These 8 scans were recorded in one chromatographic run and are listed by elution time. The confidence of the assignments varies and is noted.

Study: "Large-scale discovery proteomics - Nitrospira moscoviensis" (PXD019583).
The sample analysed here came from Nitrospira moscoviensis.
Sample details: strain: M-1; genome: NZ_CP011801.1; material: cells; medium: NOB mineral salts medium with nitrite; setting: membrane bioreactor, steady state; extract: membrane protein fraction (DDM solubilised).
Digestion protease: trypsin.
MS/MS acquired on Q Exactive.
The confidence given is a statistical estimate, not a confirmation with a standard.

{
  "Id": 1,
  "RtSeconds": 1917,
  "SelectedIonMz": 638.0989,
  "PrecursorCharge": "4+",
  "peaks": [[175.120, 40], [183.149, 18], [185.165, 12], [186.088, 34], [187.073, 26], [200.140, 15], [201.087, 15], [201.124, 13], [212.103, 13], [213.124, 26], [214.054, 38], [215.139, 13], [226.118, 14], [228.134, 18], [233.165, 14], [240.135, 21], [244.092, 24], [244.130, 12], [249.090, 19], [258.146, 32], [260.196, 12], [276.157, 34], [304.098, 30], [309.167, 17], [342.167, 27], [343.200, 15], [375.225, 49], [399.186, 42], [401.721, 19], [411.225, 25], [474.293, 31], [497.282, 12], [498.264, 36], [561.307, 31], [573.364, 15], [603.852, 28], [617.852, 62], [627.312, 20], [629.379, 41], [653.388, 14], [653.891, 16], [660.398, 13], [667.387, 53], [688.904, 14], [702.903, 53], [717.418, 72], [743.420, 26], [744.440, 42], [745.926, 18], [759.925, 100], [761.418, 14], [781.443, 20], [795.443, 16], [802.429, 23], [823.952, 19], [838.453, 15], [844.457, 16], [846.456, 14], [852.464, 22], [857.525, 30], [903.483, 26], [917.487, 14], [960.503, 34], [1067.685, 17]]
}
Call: (fo)-RALEEPIRQIVANAGGEGSVVVEK
Est. probability: 0.75
Measured neutral mass: 2548.366 Da
Fragment annotation: 186.088 is internal AN; 187.073 is internal GE; 226.118 is internal GSV-H2O; 244.092 is internal GGE; 244.130 is internal GSV; 258.146 is y2-H2O; 276.157 is y2; 343.200 is internal GSVV; 375.225 is y3; 474.293 is y4; 497.282 is b8++; 498.264 is b4; 561.307 is b9++; 573.364 is y5; 617.852 is b10++; 627.312 is b5; 660.398 is y6; 667.387 is b11++; 702.903 is b12++; 717.418 is y7; 759.925 is b13++; 795.443 is b14++; 823.952 is b15++; 846.456 is y8; 852.464 is b16++; 903.483 is y9; 960.503 is y10

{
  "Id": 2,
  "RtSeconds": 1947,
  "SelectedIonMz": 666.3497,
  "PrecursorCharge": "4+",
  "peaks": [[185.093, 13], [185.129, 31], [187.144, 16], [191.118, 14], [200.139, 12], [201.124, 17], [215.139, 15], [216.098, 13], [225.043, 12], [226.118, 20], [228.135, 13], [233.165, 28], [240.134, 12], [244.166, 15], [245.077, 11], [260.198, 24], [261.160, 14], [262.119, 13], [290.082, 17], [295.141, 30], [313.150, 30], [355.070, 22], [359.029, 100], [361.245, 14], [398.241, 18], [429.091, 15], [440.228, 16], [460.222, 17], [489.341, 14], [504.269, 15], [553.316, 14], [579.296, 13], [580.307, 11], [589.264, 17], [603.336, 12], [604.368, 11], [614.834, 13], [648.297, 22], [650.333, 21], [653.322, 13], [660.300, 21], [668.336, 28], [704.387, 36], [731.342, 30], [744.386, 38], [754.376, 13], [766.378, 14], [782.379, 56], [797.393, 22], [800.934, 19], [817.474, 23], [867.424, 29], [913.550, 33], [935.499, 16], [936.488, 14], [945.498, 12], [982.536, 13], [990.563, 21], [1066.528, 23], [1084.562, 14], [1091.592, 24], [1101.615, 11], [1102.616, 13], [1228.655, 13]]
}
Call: LAPSQFEAAFLSTAHTSADIDKTIK
Est. probability: 0.90
Calculated monoisotopic mass: 2661.3650 Da | Mass error: +1.8 ppm | Measured neutral mass: 2661.370 Da | Specificity: one end was not made by the enzyme
Fragment annotation: 185.129 is b2; 260.198 is y2; 361.245 is y3; 489.341 is y4; 604.368 is y5; 614.834 is y11++; 744.386 is y14++; 800.934 is y15++; 945.498 is y18++; 1091.592 is y10; 1228.655 is y11

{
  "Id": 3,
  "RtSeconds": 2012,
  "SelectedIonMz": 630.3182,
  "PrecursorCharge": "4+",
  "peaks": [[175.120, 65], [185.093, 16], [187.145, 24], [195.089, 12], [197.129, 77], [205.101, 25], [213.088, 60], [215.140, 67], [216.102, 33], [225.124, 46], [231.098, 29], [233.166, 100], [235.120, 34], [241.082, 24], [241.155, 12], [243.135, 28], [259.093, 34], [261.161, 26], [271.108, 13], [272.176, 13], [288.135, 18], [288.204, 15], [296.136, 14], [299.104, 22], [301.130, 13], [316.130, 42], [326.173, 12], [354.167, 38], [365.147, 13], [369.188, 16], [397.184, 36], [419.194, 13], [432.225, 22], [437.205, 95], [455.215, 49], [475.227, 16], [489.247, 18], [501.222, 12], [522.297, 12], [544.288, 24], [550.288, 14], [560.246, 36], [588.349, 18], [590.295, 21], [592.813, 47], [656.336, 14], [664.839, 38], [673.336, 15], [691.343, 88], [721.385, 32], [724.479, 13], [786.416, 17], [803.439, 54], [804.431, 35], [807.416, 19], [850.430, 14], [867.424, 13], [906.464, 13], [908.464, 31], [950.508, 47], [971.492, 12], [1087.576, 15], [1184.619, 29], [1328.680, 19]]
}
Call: FLWELEEEIGSPHFSQGLKDR picked at isotope +1
Est. probability: 0.99
Calculated monoisotopic mass: 2516.2336 Da | Measured neutral mass: 2517.244 Da (M+1 peak)
Fragment annotation: 175.120 is y1; 233.166 is a2; 261.161 is b2; 501.222 is internal ELEE; 544.288 is y9++; 588.349 is y5; 592.813 is y10++; 656.336 is y12-NH3++; 664.839 is y12++; 721.385 is y13++; 786.416 is y7-NH3; 803.439 is y7; 850.430 is y15++; 950.508 is y8; 971.492 is y17++; 1087.576 is y9; 1184.619 is y10; 1328.680 is y12

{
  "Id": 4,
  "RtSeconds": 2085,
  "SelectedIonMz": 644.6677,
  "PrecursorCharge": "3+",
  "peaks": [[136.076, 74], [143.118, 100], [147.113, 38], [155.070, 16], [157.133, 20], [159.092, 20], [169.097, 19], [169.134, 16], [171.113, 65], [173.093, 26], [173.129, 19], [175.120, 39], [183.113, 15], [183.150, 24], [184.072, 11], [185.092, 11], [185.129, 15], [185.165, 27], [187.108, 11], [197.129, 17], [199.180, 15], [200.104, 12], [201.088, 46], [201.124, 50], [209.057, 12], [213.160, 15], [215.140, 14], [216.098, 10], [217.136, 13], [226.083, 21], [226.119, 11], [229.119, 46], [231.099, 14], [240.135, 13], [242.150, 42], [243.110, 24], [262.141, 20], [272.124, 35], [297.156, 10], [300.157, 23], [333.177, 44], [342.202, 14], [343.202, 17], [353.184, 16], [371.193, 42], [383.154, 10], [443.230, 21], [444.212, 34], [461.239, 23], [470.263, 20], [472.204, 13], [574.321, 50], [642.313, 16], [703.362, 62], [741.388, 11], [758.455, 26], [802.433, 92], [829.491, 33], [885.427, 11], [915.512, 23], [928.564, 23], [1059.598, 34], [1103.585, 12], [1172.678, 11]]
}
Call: AVAEVGDVSGMIVELQADK picked at isotope +1
Est. probability: 0.99
Calculated monoisotopic mass: 1929.9717 Da | Measured neutral mass: 1930.981 Da (M+1 peak)
Fragment annotation: 143.118 is a2; 147.113 is y1; 169.097 is internal VS-H2O; 171.113 is b2; 173.093 is internal AE-CO; 185.165 is internal IV-CO; 187.108 is internal VS; 200.104 is internal QA; 201.088 is internal AE; 201.124 is internal EV-CO; 213.160 is internal IV; 229.119 is internal EV; 242.150 is b3; 262.141 is y2; 272.124 is internal VGD; 300.157 is internal VAE; 333.177 is y3; 342.202 is internal IVE; 353.184 is b4-H2O; 371.193 is b4; 443.230 is y4-H2O; 444.212 is y4-NH3; 461.239 is y4; 470.263 is b5; 574.321 is y5; 642.313 is b7; 703.362 is y6; 741.388 is b8; 802.433 is y7; 885.427 is b10; 915.512 is y8; 1103.585 is y10

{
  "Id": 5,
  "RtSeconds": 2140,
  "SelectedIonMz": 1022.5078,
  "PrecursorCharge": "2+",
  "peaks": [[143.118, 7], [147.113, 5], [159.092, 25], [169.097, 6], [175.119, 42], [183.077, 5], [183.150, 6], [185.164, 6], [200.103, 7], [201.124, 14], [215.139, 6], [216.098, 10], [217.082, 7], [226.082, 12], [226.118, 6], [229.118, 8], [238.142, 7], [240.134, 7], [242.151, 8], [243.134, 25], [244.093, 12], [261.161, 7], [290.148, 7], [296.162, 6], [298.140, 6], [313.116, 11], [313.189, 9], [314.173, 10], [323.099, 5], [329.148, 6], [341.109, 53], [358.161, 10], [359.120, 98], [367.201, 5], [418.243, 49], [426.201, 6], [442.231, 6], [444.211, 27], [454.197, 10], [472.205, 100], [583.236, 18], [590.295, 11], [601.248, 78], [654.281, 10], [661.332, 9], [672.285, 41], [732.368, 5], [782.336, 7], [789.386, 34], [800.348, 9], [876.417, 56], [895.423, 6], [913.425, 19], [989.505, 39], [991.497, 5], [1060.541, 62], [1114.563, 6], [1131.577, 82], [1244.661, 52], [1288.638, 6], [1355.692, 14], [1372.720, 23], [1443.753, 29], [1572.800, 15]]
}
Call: (fo)-NTDLEAQLAALSGAAGDKDR
Est. probability: 0.90
Calculated monoisotopic mass: 2042.9869 Da | Mass error: +6.9 ppm | Measured neutral mass: 2043.001 Da
Fragment annotation: 175.119 is y1; 200.103 is internal AQ; 201.124 is internal LS; 215.139 is internal LE-CO; 216.098 is a2; 217.082 is internal TD; 226.082 is b2-H2O; 229.118 is internal DL; 242.151 is internal QL; 243.134 is internal LE; 244.093 is b2; 290.148 is y2; 296.162 is internal LEA-H2O; 313.189 is internal AQL; 314.173 is internal LEA; 329.148 is internal EAQ; 341.109 is b3-H2O; 358.161 is internal DLE; 359.120 is b3; 418.243 is y3; 442.231 is internal LEAQ; 444.211 is a4; 454.197 is b4-H2O; 472.205 is b4; 583.236 is b5-H2O; 590.295 is y5; 601.248 is b5; 654.281 is b6-H2O; 661.332 is y6; 672.285 is b6; 732.368 is y7; 782.336 is b7-H2O; 789.386 is y8; 800.348 is b7; 876.417 is y9; 895.423 is b8-H2O; 913.425 is b8; 989.505 is y10; 1060.541 is y11; 1131.577 is y12; 1244.661 is y13; 1355.692 is y14-NH3; 1372.720 is y14; 1443.753 is y15; 1572.800 is y16

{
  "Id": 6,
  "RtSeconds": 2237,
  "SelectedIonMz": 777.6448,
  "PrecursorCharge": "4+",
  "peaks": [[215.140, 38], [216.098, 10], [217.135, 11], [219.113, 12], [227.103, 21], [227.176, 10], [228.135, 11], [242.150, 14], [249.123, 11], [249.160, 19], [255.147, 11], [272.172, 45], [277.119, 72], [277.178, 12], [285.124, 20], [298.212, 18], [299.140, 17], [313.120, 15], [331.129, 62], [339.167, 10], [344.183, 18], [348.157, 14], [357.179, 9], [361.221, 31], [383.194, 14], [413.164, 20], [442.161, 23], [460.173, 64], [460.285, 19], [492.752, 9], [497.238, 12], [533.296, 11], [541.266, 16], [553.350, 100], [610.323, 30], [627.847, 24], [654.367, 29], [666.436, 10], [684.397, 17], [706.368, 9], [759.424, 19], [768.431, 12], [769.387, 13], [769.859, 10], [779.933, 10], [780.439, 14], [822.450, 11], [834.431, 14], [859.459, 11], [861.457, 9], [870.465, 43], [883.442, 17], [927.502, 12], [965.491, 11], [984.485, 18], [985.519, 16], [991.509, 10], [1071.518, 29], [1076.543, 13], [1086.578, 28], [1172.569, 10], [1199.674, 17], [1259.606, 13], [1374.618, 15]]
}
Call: TIEVQLPGIDNLLYYDSTSTNDGHVSVR picked at isotope +1
Est. probability: 0.85
Calculated monoisotopic mass: 3105.5255 Da | Measured neutral mass: 3106.550 Da (M+1 peak)
Fragment annotation: 215.140 is b2; 339.167 is internal EVQ-H2O; 344.183 is b3; 357.179 is internal EVQ; 361.221 is y3; 383.194 is internal PGID; 442.161 is internal YYD; 460.285 is y4; 492.752 is y9++; 497.238 is internal PGIDN; 610.323 is internal PGIDNL; 654.367 is y6; 684.397 is b6; 769.387 is y7; 883.442 is y8; 984.485 is y9; 1071.518 is y10; 1172.569 is y11; 1259.606 is y12; 1374.618 is y13

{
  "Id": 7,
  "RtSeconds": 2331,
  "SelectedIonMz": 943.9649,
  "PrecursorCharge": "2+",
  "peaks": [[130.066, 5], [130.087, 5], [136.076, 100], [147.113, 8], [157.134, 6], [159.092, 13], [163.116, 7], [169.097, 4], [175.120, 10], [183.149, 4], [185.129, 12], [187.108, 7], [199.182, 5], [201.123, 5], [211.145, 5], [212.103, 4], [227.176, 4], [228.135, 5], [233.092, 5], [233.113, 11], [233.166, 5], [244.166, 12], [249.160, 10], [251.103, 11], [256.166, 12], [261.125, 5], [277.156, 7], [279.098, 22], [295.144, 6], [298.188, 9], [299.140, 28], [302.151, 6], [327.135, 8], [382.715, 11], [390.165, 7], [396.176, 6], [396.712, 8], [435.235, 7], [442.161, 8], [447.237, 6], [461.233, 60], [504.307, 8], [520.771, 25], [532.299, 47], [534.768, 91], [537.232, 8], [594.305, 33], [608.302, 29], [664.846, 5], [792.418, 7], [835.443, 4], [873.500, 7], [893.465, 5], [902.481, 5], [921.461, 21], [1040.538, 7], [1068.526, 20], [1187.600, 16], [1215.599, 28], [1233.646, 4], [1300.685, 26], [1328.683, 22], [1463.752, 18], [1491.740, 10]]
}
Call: (fo)-LRPHPYEFFLYYDV
Est. probability: 0.85
Calculated monoisotopic mass: 1885.9039 Da | Mass error: +6.0 ppm | Measured neutral mass: 1885.915 Da
Fragment annotation: 136.076 is Imm-Y; 233.113 is y2; 249.160 is internal LY-CO; 251.103 is internal YD-CO; 261.125 is internal PY; 277.156 is internal LY; 279.098 is internal YD; 295.144 is internal FF; 298.188 is b2; 299.140 is internal YY-CO; 327.135 is internal YY; 390.165 is internal PYE; 396.176 is y3; 442.161 is internal YYD; 461.233 is b7++; 504.307 is a4; 532.299 is b4; 534.768 is b8++; 537.232 is internal PYEF; 608.302 is b9++; 664.846 is b10++; 792.418 is b6; 893.465 is a7; 921.461 is b7; 1040.538 is a8; 1068.526 is b8; 1187.600 is a9; 1215.599 is b9; 1300.685 is a10; 1328.683 is b10; 1463.752 is a11; 1491.740 is b11

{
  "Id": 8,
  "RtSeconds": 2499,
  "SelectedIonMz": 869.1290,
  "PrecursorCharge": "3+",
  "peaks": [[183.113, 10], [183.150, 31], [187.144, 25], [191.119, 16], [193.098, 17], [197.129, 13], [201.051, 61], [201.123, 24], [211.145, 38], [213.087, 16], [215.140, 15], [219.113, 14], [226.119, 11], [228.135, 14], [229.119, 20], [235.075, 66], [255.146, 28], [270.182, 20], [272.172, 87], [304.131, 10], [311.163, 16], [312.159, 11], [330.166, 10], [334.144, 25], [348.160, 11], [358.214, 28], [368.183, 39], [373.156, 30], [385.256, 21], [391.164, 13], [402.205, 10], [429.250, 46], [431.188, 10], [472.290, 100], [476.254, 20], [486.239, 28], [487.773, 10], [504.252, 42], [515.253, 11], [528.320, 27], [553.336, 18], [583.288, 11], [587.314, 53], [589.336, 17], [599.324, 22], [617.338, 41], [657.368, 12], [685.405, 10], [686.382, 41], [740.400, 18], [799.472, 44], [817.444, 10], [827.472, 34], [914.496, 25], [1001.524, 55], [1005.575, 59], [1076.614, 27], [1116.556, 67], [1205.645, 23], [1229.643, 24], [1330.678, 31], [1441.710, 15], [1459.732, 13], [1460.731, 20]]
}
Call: SM(ox)VGLIPLFAVETLDSDLVDSLPR picked at isotope +2
Est. probability: 0.99
Calculated monoisotopic mass: 2602.3564 Da | Measured neutral mass: 2604.365 Da (M+2 peak)
Fragment annotation: 183.113 is internal SL-H2O; 183.150 is internal IP-CO; 187.144 is internal TL-CO; 191.119 is internal FA-CO; 197.129 is internal TL-H2O; 201.123 is internal SL; 211.145 is internal IP; 215.140 is internal TL; 219.113 is internal FA; 228.135 is y4-NH3++; 229.119 is internal VE; 235.075 is b2; 255.146 is y2-NH3; 270.182 is internal VGL; 272.172 is y2; 304.131 is internal M(ox)VG; 330.166 is internal VET; 334.144 is b3; 358.214 is internal PLF; 373.156 is b4-H2O; 385.256 is y3; 391.164 is b4; 429.250 is internal PLFA; 472.290 is y4; 476.254 is a5; 486.239 is b5-H2O; 504.252 is b5; 528.320 is internal PLFAV; 553.336 is b6-CH4SO; 587.314 is y5; 589.336 is a6; 599.324 is b6-H2O; 617.338 is b6; 686.382 is y6; 799.472 is y7; 827.472 is b8; 914.496 is y8; 1001.524 is y9; 1116.556 is y10; 1229.643 is y11; 1330.678 is y12; 1441.710 is y13-H2O; 1459.732 is y13; 1460.731 is y13 M+1